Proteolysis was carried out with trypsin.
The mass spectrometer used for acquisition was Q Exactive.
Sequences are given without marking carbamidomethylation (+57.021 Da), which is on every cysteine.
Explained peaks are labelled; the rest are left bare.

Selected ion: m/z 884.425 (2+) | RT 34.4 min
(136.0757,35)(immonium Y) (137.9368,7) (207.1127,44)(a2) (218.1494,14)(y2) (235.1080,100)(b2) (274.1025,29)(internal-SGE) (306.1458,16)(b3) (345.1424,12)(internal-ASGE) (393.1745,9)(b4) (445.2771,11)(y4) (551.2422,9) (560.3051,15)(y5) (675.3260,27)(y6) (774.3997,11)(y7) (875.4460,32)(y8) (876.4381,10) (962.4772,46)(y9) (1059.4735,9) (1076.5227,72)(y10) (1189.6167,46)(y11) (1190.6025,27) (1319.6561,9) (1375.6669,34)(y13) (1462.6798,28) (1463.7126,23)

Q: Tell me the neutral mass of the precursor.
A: It comes to 1766.835 Da, via (m/z − 1.00728) × 2.

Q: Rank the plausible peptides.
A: YAASGEINSTVDDQVAK (0.99)

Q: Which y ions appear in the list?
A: y2, y4, y5, y6, y7, y8, y9, y10, y11 and y13.

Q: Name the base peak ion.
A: Peak m/z 235.1080 -> b2: the first 2 residues (YA), charge 1+.